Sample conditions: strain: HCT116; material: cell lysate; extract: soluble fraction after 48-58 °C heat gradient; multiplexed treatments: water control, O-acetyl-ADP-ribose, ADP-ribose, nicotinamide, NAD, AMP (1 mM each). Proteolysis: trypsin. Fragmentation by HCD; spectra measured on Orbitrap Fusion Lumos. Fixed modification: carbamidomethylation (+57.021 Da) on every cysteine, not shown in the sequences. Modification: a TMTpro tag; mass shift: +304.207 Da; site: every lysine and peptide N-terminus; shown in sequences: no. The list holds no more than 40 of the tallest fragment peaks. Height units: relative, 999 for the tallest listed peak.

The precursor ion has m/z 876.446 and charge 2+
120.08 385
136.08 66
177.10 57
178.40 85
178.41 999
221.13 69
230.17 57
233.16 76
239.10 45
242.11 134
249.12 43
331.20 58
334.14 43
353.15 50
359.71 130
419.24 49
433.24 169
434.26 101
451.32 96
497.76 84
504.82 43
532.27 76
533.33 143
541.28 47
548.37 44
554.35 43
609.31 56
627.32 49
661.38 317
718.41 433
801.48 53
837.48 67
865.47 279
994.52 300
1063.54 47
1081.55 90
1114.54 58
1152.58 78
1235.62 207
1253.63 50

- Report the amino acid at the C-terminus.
  The residue is tyrosine (Y).

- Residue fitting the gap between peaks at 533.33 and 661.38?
  They sit 128.05 apart, and that matches glutamine (Q) (residue mass 128.06).

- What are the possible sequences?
    EVQGFESATFLGY (almost certain, 99%)

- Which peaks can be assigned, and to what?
  239.10: y2
434.26: b1
533.33: b2
661.38: b3
718.41: b4
865.47: b5
994.52: b6
1081.55: b7
1152.58: b8
1253.63: b9
1063.54: b7-H2O
1235.62: b9-H2O
837.48: a5
221.13: int TF-CO
249.12: int TF
334.14: int GFE
433.24: int ATFL
120.08: F immonium
136.08: Y immonium

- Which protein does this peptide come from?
  Gelsolin (GSN, P06396), residues 148 to 160 (other genes whose proteins hold it: 1).

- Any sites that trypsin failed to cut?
  Zero.

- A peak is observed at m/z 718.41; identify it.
  The ion at m/z 718.41 is b4, corresponding to the first 4 residues (EVQG), charge 1+.

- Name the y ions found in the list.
  y2.